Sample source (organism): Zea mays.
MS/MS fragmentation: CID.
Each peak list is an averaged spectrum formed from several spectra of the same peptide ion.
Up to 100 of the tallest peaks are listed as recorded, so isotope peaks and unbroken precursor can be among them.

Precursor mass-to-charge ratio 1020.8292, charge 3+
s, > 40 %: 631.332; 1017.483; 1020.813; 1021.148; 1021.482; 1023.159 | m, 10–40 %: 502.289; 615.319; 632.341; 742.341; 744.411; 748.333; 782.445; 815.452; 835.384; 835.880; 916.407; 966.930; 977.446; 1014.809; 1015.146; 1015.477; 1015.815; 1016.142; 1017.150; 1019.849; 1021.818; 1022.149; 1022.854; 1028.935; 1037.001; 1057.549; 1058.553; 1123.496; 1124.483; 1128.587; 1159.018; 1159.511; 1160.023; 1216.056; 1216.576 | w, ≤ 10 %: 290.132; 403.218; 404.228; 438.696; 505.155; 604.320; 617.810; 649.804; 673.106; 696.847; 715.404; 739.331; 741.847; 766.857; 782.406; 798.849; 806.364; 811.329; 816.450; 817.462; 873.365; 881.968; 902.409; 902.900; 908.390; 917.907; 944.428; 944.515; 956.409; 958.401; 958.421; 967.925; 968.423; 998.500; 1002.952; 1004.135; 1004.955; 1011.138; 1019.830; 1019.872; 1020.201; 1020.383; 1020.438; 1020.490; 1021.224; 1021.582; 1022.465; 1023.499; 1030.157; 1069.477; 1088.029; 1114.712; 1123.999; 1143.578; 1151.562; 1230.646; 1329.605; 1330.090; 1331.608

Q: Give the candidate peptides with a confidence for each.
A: LVHPDC[+57.0215]SFILDANEGYTANQAIEVLDR
Probability: 99%

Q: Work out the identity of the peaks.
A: 403.218 [y3] | 502.289 [y4] | 615.319 [y11(2+)] | 631.332 [y5] | 632.341 [y5 13C] | 696.847 [y12(2+)] | 741.847 [b13(2+)] | 742.341 [b13(2+) 13C] | 744.411 [y6] | 806.364 [b14(2+)] | 815.452 [y7] | 816.450 [y7 13C] | 817.462 [y7 13C2] | 916.407 [b16(2+)] | 956.409 [b8] | 958.421 [b17-NH3(2+)] | 966.930 [b17(2+)] | 1015.146 [p-NH3(3+)] | 1015.477 [p-NH3(3+) 13C] | 1015.815 [p-NH3(3+) 13C2] | 1016.142 [p-NH3(3+) 13C3] | 1020.813 [p(3+)] | 1021.148 [p(3+) 13C] | 1021.482 [p(3+) 13C2] | 1021.818 [p(3+) 13C3] | 1057.549 [y9] | 1058.553 [y9 13C] | 1123.496 [b20(2+)] | 1123.999 [b20(2+) 13C] | 1124.483 [b20(2+) 13C2] | 1128.587 [y10] | 1159.018 [b21(2+)] | 1159.511 [b21(2+) 13C] | 1160.023 [b21(2+) 13C2] | 1329.605 [b24(2+)] | 1330.090 [b24(2+) 13C]

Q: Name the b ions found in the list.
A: b8, b13, b14, b16, b17, b20, b21 and b24.

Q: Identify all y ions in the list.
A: y3, y4, y5, y6, y7, y9, y10, y11 and y12.